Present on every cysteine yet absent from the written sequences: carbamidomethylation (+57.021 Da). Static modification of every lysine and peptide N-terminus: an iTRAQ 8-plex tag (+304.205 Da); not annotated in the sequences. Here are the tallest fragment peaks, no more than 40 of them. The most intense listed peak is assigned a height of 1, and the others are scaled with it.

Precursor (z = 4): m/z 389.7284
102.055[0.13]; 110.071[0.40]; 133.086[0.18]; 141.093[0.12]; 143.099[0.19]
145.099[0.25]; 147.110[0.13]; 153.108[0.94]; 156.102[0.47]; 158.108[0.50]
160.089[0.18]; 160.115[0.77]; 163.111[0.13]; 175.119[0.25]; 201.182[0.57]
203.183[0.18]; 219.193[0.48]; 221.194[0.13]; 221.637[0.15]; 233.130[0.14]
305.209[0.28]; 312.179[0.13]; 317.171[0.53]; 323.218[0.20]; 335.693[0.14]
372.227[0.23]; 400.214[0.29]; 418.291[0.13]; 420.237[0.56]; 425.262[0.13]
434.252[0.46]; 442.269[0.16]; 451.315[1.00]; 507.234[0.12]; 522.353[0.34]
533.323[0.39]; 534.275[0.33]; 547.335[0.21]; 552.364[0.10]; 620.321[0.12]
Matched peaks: {"451.315": "y1", "420.237": "b1", "534.275": "b2", "552.364": "y2"}
Best candidate: DNLPPYTK [0.98]
PTMs: only the fixed ones; Chemical formula: C57[13C]14H114N16[15N]2O20; Precursor mass error: -1.4 ppm; Matched intensity: 16%; Measured neutral mass: 1554.884 Da

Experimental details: Species sampled: Penaeus vannamei. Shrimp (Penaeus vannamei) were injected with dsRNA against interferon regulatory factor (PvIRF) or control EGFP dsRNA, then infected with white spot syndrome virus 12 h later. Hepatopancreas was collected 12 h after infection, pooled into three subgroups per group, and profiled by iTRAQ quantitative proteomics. Experimental condition: material: hepatopancreas; treatment: white spot syndrome virus infection; time: 12 h post infection. Enzyme: trypsin. The data come from Q Exactive HF.